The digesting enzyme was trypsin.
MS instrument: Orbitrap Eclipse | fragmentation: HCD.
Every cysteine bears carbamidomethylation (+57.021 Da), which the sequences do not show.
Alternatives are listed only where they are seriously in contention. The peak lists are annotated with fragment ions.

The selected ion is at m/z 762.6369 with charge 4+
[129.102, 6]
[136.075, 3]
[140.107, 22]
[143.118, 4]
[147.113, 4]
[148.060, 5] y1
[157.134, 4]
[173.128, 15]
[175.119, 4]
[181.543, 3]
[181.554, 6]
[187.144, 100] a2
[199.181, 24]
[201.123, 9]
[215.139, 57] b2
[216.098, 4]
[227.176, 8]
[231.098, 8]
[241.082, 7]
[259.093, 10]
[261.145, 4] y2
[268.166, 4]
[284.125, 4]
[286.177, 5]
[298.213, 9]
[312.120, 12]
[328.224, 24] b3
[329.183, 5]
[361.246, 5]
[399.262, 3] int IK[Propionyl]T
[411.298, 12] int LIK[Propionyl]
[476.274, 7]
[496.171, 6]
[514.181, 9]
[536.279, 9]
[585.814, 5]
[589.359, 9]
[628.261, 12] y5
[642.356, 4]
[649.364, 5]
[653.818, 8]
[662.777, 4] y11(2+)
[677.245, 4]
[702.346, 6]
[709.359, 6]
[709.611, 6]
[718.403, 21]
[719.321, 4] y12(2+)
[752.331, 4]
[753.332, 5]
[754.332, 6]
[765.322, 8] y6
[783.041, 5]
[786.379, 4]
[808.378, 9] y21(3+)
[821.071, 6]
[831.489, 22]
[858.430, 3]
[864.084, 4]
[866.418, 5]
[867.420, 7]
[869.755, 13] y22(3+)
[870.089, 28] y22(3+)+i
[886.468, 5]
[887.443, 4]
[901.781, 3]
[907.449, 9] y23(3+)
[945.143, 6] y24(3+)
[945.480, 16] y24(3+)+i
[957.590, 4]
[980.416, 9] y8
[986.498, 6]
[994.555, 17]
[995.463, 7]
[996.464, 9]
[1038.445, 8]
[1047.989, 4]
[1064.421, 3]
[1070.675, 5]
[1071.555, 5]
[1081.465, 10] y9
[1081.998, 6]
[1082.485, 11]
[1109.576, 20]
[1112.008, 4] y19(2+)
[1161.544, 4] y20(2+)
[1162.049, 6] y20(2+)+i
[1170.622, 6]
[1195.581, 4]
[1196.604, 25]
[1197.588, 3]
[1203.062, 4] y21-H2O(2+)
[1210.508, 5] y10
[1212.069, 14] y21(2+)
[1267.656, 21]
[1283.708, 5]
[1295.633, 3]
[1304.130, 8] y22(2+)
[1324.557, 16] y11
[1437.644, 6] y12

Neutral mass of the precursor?
3046.518 Da, found by subtracting 1.00728 from the m/z and multiplying the difference by 4.

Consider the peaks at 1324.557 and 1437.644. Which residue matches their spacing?
Observed difference: 113.087. Matching residue: leucine or isoleucine (L/I). Residue mass: 113.084.

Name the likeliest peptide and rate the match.
TLLIK[Propionyl]TVETRDGQVINETSQHHDDLE 90%